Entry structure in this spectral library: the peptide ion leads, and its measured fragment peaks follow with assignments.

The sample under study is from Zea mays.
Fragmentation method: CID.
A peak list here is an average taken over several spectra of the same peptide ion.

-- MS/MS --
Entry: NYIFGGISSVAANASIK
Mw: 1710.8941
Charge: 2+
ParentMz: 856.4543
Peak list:
mz:250.115 ab:300 a2
mz:278.109 ab:373 b2
mz:391.192 ab:999 b3
mz:418.260 ab:181 y4
mz:419.258 ab:182
mz:487.739 ab:95
mz:488.236 ab:127
mz:532.302 ab:177 y5
mz:538.258 ab:231 b4
mz:539.269 ab:143 b4 M+1
mz:599.787 ab:84
mz:600.284 ab:270
mz:603.334 ab:193 y6
mz:635.291 ab:245
mz:648.320 ab:113
mz:652.299 ab:187 b6
mz:661.346 ab:268 y14(2+)
mz:664.852 ab:102
mz:674.375 ab:563 y7
mz:717.894 ab:327 y15(2+)
mz:737.384 ab:143 a7
mz:738.394 ab:158
mz:749.358 ab:195
mz:759.406 ab:73
mz:760.328 ab:165
mz:765.388 ab:179 b7
mz:773.446 ab:129 y8
mz:774.442 ab:151
mz:787.397 ab:191
mz:847.927 ab:225 prec-NH3(2+)
mz:848.407 ab:211
mz:858.398 ab:165
mz:858.901 ab:289
mz:858.954 ab:980
mz:860.469 ab:287 y9
mz:861.454 ab:295
mz:884.443 ab:110
mz:919.435 ab:131
mz:921.432 ab:115 b9-H2O
mz:947.502 ab:990 y10
mz:974.472 ab:537
mz:1005.514 ab:158
mz:1032.537 ab:77
mz:1036.583 ab:300
mz:1055.575 ab:128
mz:1060.583 ab:186 y11
mz:1088.526 ab:88
mz:1117.620 ab:242
mz:1118.604 ab:157
mz:1174.627 ab:488 y13
mz:1176.641 ab:131
mz:1321.693 ab:393 y14
ID confidence: almost certain, 99%